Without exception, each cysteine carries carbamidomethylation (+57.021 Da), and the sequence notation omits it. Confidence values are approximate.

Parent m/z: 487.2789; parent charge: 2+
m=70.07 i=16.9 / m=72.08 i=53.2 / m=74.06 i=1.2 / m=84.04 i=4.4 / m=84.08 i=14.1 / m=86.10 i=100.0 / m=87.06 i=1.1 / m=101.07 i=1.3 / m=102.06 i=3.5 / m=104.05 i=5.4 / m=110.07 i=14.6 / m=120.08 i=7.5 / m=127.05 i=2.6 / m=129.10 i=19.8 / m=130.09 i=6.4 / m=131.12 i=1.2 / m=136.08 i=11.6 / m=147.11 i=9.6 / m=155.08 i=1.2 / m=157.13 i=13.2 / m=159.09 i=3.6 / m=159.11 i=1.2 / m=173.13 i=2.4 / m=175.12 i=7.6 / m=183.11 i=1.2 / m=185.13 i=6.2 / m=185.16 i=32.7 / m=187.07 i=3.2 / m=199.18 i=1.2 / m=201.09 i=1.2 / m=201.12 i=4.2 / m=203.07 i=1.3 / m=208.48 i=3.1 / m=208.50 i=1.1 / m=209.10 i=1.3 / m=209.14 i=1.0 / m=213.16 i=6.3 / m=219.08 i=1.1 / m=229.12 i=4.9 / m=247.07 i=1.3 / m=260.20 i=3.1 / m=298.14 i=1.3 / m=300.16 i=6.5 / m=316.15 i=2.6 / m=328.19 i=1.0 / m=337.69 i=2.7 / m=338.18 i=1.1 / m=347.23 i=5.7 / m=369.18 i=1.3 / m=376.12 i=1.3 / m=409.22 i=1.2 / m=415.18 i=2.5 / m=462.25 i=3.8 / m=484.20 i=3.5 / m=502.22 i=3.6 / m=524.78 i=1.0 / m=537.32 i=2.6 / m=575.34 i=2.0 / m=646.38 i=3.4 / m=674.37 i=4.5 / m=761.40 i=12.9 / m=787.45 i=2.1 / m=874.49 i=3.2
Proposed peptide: VLDALDSIK [0.99]
Modified residues: none
Precursor error: -6.1 ppm
Matched intensity: 73%
Bonds covered: 8 of 8
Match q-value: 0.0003
Neutral mass: 972.543 Da
Residues the ladder does not order: none
Matched peaks:
Imm-V	72.08
Imm-K-NH3	84.08
Imm-L/I	86.10
y1-H2O+	129.10
y1-NH3+	130.09
y1+	147.11
internal-AL-CO	157.13
internal-SI-CO	173.13
internal-SI-H2O	183.11
internal-AL	185.13
a2+	185.16
internal-DA	187.07
internal-SI	201.12
internal-DS	203.07
b2+	213.16
internal-LD	229.12
y2+	260.20
internal-LDS-H2O	298.14
internal-LDA	300.16
internal-LDS	316.15
b3+	328.19
y3+	347.23
internal-DALD	415.18
y4+	462.25
y5+	575.34
y6+	646.38
y7+	761.40
y8+	874.49

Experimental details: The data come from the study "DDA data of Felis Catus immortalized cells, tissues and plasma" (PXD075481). The sample comes from Felis catus. Conditions of this sample: material: brain tissue; health: healthy. Proteolysis: trypsin. Recorded with HCD fragmentation (instrument: Q Exactive HF).